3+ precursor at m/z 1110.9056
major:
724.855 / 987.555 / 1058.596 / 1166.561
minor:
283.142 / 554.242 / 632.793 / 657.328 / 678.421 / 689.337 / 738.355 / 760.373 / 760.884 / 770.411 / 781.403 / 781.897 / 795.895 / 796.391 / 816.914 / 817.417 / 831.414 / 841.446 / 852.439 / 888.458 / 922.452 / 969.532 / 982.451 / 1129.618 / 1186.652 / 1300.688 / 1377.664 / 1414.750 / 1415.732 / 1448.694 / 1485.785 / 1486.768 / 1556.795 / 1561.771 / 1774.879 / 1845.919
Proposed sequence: ALPGDHFPSPFPNAIAAAAANNGAAPPDFSLIAK
Posterior probability: 99%
Molecular formula: C153H228N40O44 | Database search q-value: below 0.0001 | Measured neutral mass: 3329.695 Da
Annotation: 987.555 = y9, 1058.596 = y10, 724.855 = b14^2, 1166.561 = b11, 1186.652 = y12, 738.355 = b7, 817.417 = b16^2 13C, 841.446 = y18-NH3^2, 816.914 = b16^2, 852.439 = b17^2, 1414.750 = y14, 689.337 = b13^2, 1448.694 = b14, 1300.688 = y13, 678.421 = y6, 1485.785 = y15, 657.328 = internal PPDFSL, 1561.771 = b15, 283.142 = internal PNA, 922.452 = b9, 781.403 = b15^2, 1377.664 = b13, 1129.618 = y11, 969.532 = y9-H2O, 1556.795 = y16, 1774.879 = b18, 1845.919 = b19, 554.242 = internal PGDHF

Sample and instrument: For digestion, trypsin was used. MS/MS acquired on Q Exactive.